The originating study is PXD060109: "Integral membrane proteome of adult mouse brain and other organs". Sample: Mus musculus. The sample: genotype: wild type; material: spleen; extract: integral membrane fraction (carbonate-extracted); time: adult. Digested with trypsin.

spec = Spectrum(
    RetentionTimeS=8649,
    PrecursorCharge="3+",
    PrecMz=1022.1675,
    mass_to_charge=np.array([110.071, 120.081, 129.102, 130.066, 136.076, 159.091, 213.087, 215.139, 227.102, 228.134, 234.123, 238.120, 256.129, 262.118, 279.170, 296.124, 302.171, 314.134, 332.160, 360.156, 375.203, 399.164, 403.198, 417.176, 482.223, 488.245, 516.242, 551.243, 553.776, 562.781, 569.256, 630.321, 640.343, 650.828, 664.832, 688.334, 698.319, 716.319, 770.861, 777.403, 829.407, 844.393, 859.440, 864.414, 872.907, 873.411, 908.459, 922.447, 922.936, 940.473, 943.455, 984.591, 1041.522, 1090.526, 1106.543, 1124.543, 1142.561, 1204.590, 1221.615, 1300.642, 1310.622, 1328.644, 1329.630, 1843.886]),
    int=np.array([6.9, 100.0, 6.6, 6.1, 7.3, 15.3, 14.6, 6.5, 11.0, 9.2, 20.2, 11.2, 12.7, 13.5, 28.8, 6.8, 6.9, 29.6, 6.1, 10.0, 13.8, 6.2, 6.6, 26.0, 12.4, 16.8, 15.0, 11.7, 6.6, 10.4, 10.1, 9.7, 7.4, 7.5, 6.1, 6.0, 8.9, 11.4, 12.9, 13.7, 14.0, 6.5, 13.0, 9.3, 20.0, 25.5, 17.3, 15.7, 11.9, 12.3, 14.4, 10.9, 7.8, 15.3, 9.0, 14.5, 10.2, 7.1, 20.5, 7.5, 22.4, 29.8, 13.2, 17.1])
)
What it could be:
- EILHFHYTTWPDFGVPESPASFLNFL, probability 0.90
PTMs: none
Chemical formula: C149H202N32O39
Mass error: -0.0 ppm
Cleavages seen: 12 of 25
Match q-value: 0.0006
Source protein: Tyrosine-protein phosphatase non-receptor type 1 (Ptpn1, P35821)
Precursor neutral mass: 3063.481 Da
Stretches of unproven order: E1-F5, P11-D12, E17-N24, F25-L26
Ions assigned:
110.07,H immonium
120.08,F immonium
136.08,Y immonium
159.09,W immonium
213.09,int(PD)
215.14,a2
227.10,int(PE)
228.13,int(LN)
234.12,int(NF-CO)
238.12,int(SPA-H2O)
256.13,int(SPA)
262.12,int(NF)
279.17,y2
296.12,int(PES-H2O)
314.13,int(PES)
360.16,int(PDF)
375.20,y3-H2O
399.16,int(WPD)
403.20,int(PASF)
417.18,int(PDFG)
482.22,int(PESPA)
516.24,int(PDFGV)
562.78,b9-H2O++
569.26,int(PESPAS)
630.32,int(PASFLN)
640.34,b5
664.83,b10++
770.86,b12++
777.40,b6
844.39,b13++
872.91,b14++
873.41,b14++ 13C
922.45,b15++
940.47,b7
1041.52,b8
1106.54,y10-H2O
1124.54,y10
1142.56,b9
1204.59,y11-NH3
1221.62,y11
1300.64,a10
1310.62,b10-H2O
1328.64,b10
1843.89,b15